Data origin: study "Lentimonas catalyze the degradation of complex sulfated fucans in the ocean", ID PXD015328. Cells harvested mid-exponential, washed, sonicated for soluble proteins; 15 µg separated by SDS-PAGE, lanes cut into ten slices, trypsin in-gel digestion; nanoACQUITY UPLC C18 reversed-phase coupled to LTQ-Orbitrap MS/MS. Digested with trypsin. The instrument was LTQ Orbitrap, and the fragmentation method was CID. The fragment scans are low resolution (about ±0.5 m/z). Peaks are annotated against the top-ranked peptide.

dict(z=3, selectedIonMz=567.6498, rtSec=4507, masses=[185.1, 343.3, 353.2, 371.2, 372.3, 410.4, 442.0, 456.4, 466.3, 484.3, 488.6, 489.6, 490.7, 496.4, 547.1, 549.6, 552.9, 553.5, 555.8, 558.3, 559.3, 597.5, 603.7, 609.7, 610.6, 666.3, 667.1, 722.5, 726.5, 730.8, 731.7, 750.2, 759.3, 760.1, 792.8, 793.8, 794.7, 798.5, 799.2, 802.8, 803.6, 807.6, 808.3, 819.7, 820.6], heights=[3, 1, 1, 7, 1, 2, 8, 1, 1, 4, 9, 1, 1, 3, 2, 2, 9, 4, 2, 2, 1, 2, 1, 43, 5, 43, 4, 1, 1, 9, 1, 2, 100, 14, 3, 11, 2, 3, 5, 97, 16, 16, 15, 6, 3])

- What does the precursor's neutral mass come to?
  Neutral mass: 1699.928 Da; formula: (m/z − 1.00728) × 3.

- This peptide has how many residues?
  Peptide length = 15 residues.

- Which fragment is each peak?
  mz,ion
496.4,y4
819.7,y7 +PIL
488.6,y8++ +R
552.9,y9++ +E
609.7,y10++ +I
666.3,y11++ +I
730.8,y12++ +E
759.3,y13++ +G
802.8,y14++ +S
185.1,b2 +PS
371.2,b4 +GE
484.3,b5 +I
442.0,b8++ +IER
750.2,y13-H2O++
793.8,y14-H2O++
372.3,b4 isotope
820.6,y7 isotope

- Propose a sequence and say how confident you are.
  PSGEIIERPILSSFR (secure)

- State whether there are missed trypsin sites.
  No site was missed.

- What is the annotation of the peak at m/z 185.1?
  It is b2 at m/z 185.1: the first 2 residues (PS), charge 1+.

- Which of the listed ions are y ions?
  y4, y7, y8, y9, y10, y11, y12, y13 and y14.

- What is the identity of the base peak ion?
  At m/z 759.3: y13++, corresponding to the last 13 residues (GEIIERPILSSFR), charge 2+.